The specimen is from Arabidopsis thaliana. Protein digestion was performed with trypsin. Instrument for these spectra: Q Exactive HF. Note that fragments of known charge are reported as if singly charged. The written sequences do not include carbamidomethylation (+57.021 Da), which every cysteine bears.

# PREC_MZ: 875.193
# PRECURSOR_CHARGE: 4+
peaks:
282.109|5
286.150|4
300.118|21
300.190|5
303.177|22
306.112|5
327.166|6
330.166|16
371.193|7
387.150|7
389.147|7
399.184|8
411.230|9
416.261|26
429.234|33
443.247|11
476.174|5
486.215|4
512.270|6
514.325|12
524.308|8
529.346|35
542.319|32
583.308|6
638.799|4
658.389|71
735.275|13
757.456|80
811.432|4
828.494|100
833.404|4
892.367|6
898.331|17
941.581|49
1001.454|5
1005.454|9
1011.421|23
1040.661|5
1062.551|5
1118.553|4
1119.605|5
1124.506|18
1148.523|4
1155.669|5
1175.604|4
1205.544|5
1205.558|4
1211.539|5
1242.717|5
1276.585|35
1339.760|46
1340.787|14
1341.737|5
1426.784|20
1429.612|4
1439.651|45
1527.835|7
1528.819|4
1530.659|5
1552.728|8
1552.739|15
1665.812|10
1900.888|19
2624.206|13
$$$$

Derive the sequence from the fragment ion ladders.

In neutral form, the 4+ precursor at m/z 875.193 has a mass of 3496.743 Da.

y ladder, starting at 19.018 for water plus a proton, read from the C-terminus:
y2 303.177: +284.159 = a gap that fits Q + R (order open)
y3 416.261: +113.084 = L/I
y4 529.346: +113.085 = L/I
y5 658.389: +129.043 = E
y6 757.456: +99.067 = V
y7 828.494: +71.038 = A
y8 941.581: +113.087 = L/I
y9 1040.661: +99.080 = V
y10 1155.669: +115.008 = D
y11 1242.717: +87.048 = S
y12 1339.760: +97.043 = P
y13 1426.784: +87.024 = S
y14 1527.835: +101.051 = T
The gap from the last y ion to the whole peptide (MH+) is 1969.92, which corresponds to a gap, left open

b ladder, read from the N-terminal end, beginning with a proton (1.007):
b? 300.190: +299.183 = a gap that fits L/I + W (order open)
b? 429.234: +129.044 = E
b? 542.319: +113.085 = L/I
b? 1001.454: +459.135 = a gap, left open
b? 1148.523: +147.069 = F
b? 1205.544: +57.021 = G
b? 1276.585: +71.041 = A
b? 1439.651: +163.066 = Y
b? 1552.739: +113.088 = L/I
b? 1665.812: +113.073 = L/I

b 1665.812 plus y 1527.835 differs from the neutral mass plus two protons by 305.11 = a gap, left open

Partial sequence: [299.183 Da]EL[459.135 Da]FGAYLL[305.11 Da]TSPSDVLAVELL[284.159 Da]. Leu and Ile weigh the same, so both are written L.

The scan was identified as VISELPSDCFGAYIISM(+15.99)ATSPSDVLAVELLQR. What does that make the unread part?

Gap 299.183 -> VIS (299.185)
Gap 459.135 -> PSDC(+57.02) (459.142)
Gap 305.11 -> SM(+15.99)A (305.105)
Gap 284.159 -> QR (284.160)
Calculated mass 3496.747 Da; observed 3496.743 Da.

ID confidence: 99%
Explained peaks: 828.49 -> y7 | 757.46 -> y6 | 658.39 -> y5 | 941.58 -> y8 | 1339.76 -> y12 | 1439.65 -> b13 | 529.35 -> y4 | 1276.59 -> b12 | 429.23 -> b4 | 542.32 -> b5 | 416.26 -> y3 | 303.18 -> y2 | 300.12 -> internal PSD | 1426.78 -> y13 | 330.17 -> internal ISE | 1552.74 -> b14 | 514.33 -> a5 | 443.25 -> internal ISEL | 1665.81 -> b15 | 411.23 -> b4-H2O | 524.31 -> b5-H2O | 399.18 -> internal PSDV | 1527.84 -> y14 | 387.15 -> internal SPSD | 512.27 -> internal PSDVL | 583.31 -> internal PSDVLA | 1040.66 -> y9 | 1001.45 -> b9 | 306.11 -> internal SM(+15.99)A | 1242.72 -> y11 | 1205.54 -> b11 | 1155.67 -> y10 | 282.11 -> internal PSD-H2O | 300.19 -> b3 | 1148.52 -> b10 | 1175.60 -> y22++ | 286.15 -> y2-NH3